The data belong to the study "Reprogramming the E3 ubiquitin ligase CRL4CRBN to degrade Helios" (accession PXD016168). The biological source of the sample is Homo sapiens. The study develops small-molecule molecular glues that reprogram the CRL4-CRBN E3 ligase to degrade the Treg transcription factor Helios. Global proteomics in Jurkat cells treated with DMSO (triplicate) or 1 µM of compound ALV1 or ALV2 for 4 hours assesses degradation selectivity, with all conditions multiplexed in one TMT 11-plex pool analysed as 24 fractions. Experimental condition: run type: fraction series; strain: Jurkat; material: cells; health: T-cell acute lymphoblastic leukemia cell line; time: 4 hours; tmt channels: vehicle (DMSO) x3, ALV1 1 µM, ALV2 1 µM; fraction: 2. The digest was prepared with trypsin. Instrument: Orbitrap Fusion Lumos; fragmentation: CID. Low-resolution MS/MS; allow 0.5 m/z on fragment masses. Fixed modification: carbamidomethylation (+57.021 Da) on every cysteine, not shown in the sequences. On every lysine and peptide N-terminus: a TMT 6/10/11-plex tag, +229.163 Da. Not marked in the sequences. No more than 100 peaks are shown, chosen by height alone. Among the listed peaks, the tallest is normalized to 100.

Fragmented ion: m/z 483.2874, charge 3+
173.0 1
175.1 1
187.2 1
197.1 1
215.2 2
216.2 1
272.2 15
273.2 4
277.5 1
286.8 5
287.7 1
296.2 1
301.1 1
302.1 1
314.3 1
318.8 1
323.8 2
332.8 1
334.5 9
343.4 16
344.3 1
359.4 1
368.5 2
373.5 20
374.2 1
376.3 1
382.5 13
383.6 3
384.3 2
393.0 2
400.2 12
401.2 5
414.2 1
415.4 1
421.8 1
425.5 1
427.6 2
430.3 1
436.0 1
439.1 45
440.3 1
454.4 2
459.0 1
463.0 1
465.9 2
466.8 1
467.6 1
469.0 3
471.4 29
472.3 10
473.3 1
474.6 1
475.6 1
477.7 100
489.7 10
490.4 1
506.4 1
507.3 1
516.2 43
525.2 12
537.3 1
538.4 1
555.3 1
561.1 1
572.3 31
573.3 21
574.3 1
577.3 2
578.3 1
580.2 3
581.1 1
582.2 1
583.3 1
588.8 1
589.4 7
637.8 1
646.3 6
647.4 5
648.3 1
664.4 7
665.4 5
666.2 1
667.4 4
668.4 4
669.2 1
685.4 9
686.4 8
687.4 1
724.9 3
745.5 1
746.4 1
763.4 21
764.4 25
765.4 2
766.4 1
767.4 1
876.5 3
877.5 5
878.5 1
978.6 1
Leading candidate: LYASVLTAQPR
How sure: 99%
Molecular formula: C63[13C]4H111N16[15N]O18
Precursor error: +0.4 ppm
Explained intensity: 65%
Bonds covered: 7 of 10
Protein's organism: Homo sapiens
Measured neutral mass: 1446.840 Da
Cleavage: one end was not made by the enzyme
Labelled peaks: 477.7 p-18(3+); 439.1 b6(2+); 572.3 y5; 471.4 y4; 763.4 b5; 373.5 b5-18(2+); 343.4 y6(2+); 272.2 y2; 382.5 b5(2+); 400.2 y3; 525.2 b8(2+); 472.3 y4 isotope; 489.7 b7(2+); 685.4 y6; 664.4 b4; 646.3 b4-18; 286.8 y5(2+); 668.4 y6-17; 667.4 y6-18; 876.5 b6; 577.3 b3; 669.2 y6-17 isotope